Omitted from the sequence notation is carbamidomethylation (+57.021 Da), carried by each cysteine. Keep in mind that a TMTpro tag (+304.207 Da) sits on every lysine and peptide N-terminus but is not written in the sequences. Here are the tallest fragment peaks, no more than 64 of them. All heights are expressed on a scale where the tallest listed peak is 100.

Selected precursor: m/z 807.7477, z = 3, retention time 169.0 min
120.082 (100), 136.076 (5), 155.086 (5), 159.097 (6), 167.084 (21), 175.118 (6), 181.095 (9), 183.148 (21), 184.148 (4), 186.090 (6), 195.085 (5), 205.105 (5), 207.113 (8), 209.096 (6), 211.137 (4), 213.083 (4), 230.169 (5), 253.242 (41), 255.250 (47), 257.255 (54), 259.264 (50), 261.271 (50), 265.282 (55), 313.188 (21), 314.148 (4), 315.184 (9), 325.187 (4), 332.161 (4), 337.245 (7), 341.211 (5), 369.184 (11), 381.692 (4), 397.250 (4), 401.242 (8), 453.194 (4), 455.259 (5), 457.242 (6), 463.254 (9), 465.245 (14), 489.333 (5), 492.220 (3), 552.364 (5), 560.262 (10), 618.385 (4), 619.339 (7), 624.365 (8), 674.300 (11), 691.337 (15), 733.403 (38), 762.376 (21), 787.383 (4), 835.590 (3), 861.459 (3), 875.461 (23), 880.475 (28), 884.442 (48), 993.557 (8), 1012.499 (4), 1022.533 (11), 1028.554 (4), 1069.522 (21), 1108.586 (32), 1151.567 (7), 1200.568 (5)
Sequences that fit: {"LAEDFLDIMGQPINPQCR": 0.99}
Chemical formula: C99[13C]7H170N26[15N]2O32S2; Calculated mass: 2420.2153 Da; Precursor mass error: +2.5 ppm; Intensity explained: 36%; Stretches of unproven order: L1-A2, P15-C17
Explained peaks:
120.082 100 imm F
136.076 5 ?
155.086 5 ?
159.097 6 ?
167.084 21 ?
175.118 6 y1
181.095 9 ?
183.148 21 ?
184.148 4 ?
186.090 6 ?
195.085 5 ?
205.105 5 ?
207.113 8 ?
209.096 6 ?
211.137 4 ?
213.083 4 ?
230.169 5 ?
253.242 41 ?
255.250 47 ?
257.255 54 ?
259.264 50 ?
261.271 50 ?
265.282 55 ?
313.188 21 ?
314.148 4 ?
315.184 9 ?
325.187 4 internal PIN
332.161 4 ?
337.245 7 ?
341.211 5 ?
369.184 11 ?
381.692 4 ?
397.250 4 ?
401.242 8 ?
453.194 4 ?
455.259 5 ?
457.242 6 ?
463.254 9 ?
465.245 14 ?
489.333 5 b2
492.220 3 ?
552.364 5 ?
560.262 10 y4
618.385 4 b3
619.339 7 ?
624.365 8 ?
674.300 11 y5
691.337 15 ?
733.403 38 b4
762.376 21 y13-H2O(2+)
787.383 4 y6
835.590 3 ?
861.459 3 ?
875.461 23 ?
880.475 28 b5
884.442 48 y7
993.557 8 b6
1012.499 4 y8
1022.533 11 ?
1028.554 4 ?
1069.522 21 y9
1108.586 32 b7
1151.567 7 ?
1200.568 5 y10

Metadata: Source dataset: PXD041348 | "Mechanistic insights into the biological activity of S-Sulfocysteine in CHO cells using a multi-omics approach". Species of origin: Cricetulus griseus. Experimental condition: run type: fraction series; strain: CHO-K1 GS; material: cells; extract: tryptic peptides, high pH reversed-phase fraction; fraction: fraction 3. Protease: trypsin. Which instrument? timsTOF Pro.